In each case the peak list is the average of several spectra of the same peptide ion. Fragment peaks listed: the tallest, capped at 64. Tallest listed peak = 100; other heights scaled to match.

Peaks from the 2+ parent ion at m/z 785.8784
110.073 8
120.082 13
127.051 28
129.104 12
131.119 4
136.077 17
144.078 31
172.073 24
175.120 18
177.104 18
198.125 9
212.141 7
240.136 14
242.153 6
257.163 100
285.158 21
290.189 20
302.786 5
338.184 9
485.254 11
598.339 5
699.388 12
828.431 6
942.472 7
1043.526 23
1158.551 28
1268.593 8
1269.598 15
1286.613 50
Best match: (cam)-NIQDTNETLFYR (secure)
PTMs: carbamidomethylation on the N-terminus
Intensity explained: 73%
Bond coverage: 11 of 11
Protein: NAD-dependent malic enzyme (maeA, P26616)
Position in protein: 79-90
Protein's organism: Escherichia coli
Residues the ladder does not order: none
Marked peaks: y1 = 175.120; y2 = 338.184; y3 = 485.254; y4 = 598.339; y5 = 699.388; y6 = 828.431; y7 = 942.472; y8 = 1043.526; y9 = 1158.551; y10 = 1286.613; b1 = 172.073; b2 = 285.158; y10-H2O = 1268.593; a1 = 144.078; a2 = 257.163; internal IQ = 242.153; immonium F = 120.082; immonium Y = 136.077

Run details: This sample is of Escherichia coli origin. Fragmentation method: HCD.